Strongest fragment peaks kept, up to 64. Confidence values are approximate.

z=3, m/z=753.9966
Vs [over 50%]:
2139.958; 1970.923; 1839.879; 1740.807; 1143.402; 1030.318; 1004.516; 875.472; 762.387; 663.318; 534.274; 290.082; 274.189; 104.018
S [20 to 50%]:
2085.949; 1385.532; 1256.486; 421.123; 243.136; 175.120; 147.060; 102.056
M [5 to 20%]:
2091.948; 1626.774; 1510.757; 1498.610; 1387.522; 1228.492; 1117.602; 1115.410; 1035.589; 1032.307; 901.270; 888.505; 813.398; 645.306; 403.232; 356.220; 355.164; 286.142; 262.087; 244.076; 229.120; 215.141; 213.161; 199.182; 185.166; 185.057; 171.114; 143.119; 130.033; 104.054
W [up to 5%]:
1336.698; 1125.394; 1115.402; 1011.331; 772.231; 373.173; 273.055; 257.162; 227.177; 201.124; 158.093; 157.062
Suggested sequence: C[+71.0371]DMVDDEELLELVEMEVR + a sodium ion in place of a proton (+21.982 Da) (site open)
Assignment confidence: 0.40
Neutral mass: 2258.968 Da
Peak assignments: 102.056: imm E | 104.054: imm M | 147.060: a1 | 158.093: y1-NH3 | 175.120: y1 | 185.166: internal-LV-CO | 199.182: internal-LL-CO | 201.124: internal-VE-CO | 213.161: internal-LV | 215.141: internal-LE-CO | 227.177: internal-LL | 229.120: internal-VE | 243.136: internal-LE | 257.162: y2-NH3 | 262.087: a2 | 274.189: y2 | 290.082: b2 | 356.220: internal-LLE | 403.232: y3 | 421.123: b3 | 534.274: y4 | 645.306: y5-H2O | 663.318: y5 | 762.387: y6 | 813.398: y13++ | 875.472: y7 | 1004.516: y8 | 1030.318: b8 | 1115.410: a9 | 1117.602: y9 | 1125.394: b9-H2O | 1143.402: b9 | 1228.492: a10 | 1256.486: b10 | 1385.532: b11 | 1498.610: b12 | 1510.757: y12 | 1740.807: y14 | 1839.879: y15 | 1970.923: y16 | 2085.949: y17

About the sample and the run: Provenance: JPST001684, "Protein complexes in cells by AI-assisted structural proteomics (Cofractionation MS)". Source organism: Bacillus subtilis subsp. subtilis str. 168. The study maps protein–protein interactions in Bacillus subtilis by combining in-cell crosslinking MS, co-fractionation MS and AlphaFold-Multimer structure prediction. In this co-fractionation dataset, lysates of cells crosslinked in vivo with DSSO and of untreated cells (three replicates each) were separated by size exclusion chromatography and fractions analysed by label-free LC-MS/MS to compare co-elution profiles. The peptides come from proteins digested with trypsin. Recorded on Q Exactive.